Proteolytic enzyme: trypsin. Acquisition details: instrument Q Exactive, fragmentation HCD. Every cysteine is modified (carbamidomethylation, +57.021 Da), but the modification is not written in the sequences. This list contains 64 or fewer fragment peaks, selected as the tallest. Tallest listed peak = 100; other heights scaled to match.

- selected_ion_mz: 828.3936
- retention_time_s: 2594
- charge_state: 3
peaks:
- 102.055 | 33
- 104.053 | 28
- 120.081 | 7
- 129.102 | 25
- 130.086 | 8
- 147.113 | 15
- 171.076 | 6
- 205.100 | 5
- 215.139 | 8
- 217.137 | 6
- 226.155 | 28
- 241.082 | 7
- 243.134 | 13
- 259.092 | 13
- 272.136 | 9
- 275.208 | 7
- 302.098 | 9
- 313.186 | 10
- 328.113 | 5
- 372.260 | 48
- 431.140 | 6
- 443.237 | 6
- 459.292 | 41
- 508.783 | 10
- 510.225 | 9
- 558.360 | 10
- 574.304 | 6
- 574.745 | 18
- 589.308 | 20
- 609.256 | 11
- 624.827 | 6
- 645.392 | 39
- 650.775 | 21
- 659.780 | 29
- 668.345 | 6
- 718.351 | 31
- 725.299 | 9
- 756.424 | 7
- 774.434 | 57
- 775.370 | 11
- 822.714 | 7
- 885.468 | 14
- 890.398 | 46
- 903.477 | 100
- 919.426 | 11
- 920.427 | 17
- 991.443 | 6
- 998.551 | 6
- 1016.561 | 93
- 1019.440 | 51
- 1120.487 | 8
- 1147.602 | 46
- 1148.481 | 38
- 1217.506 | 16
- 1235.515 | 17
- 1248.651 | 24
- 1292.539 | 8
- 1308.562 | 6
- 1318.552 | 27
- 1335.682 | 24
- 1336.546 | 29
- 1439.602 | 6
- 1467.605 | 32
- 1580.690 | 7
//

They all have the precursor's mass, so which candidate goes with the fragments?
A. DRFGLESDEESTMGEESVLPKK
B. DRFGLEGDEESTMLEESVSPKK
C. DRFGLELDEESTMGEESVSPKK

Result: B, DRFGLEGDEESTMLEESVSPKK. Ion matches (b and y): 7 for A, 28 for B and 12 for C.

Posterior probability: 0.99
Assignments:
903.477 → y8
1016.561 → y9
774.434 → y7
1019.440 → b9
372.260 → y3
1147.602 → y10
890.398 → b8
459.292 → y4
645.392 → y6
1148.481 → b10
102.055 → imm(E)
1467.605 → b13
718.351 → b6
659.780 → b12-H2O^2+
104.053 → imm(M)
226.155 → internal-PK
1318.552 → b12-H2O
129.102 → y1-H2O
1335.682 → y12
1248.651 → y11
589.308 → b5
574.745 → b10^2+
1235.515 → b11
1217.506 → b11-H2O
147.113 → y1
885.468 → y8-H2O
259.092 → internal-EE
243.134 → internal-LE
775.370 → b7
609.256 → b11-H2O^2+
508.783 → y9^2+
558.360 → y5
313.186 → internal-SPK
302.098 → internal-EGD
510.225 → b9^2+
272.136 → b2
725.299 → b13-H2O^2+
130.086 → y1-NH3
1120.487 → a10
215.139 → internal-LE-CO
120.081 → imm(F)
275.208 → y2
756.424 → y7-H2O
241.082 → internal-EE-H2O
822.714 → precursor-NH3^3+
1580.690 → b14
1439.602 → a13
443.237 → y8-H2O^2+
998.551 → y9-H2O
624.827 → y11^2+
668.345 → y12^2+
991.443 → a9
574.304 → y10^2+
431.140 → internal-EGDE